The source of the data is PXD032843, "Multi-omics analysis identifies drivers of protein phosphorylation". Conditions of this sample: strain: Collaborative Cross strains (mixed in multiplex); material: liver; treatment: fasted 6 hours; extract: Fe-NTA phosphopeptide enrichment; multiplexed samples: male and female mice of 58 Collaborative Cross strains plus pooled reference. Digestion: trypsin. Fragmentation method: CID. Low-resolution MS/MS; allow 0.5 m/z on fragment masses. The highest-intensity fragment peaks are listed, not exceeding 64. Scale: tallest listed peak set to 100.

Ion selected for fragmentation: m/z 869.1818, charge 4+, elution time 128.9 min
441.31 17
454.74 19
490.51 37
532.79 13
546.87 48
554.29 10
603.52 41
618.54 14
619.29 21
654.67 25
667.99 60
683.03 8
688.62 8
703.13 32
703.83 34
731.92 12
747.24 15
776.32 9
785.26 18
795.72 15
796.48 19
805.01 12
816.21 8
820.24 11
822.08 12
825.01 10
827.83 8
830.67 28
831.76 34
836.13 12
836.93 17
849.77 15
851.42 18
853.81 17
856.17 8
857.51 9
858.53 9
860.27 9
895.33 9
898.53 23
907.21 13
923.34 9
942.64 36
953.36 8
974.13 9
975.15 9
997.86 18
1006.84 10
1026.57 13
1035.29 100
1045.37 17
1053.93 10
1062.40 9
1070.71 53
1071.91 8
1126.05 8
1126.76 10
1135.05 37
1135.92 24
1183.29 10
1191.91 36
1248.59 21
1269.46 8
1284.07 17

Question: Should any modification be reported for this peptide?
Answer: The answer is yes: a TMT 6/10/11-plex tag on the N-terminus and phosphorylation on S3.

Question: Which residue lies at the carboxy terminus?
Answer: Arginine (R).

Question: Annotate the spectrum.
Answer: 1045.37 y9, 1269.46 y11 +SH, 785.26 y14^2 +TQA, 907.21 y16^2 +QD, 942.64 y17^2 +A, 1006.84 y18^2 +Q, 1035.29 y19^2 +G, 1070.71 y20^2 +A, 1135.05 y21^2 +E, 1191.91 y22^2 +L, 1248.59 y23^2 +L, 1284.07 y24^2 +A, 454.74 b5^2, 490.51 b6^2 +A, 546.87 b7^2 +L, 603.52 b8^2 +L, 667.99 b9^2 +E, 703.83 b10^2 +A, 731.92 b11^2 +G, 831.76 b13^2 +QA, 953.36 b15^2 +QD, 441.31 b6-98^2, 654.67 b10-98^2, 683.03 b11-98^2

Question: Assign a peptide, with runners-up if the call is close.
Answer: [TMT6plex]-IRS[Phospho]IEALLEAGQAQDTQASHAEANQQQTR
Reliability: very strong, 99%

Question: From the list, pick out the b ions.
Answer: b5, b6, b7, b8, b9, b10, b11, b13 and b15.

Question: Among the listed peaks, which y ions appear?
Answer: y9, y11, y14, y16, y17, y18, y19, y20, y21, y22, y23 and y24.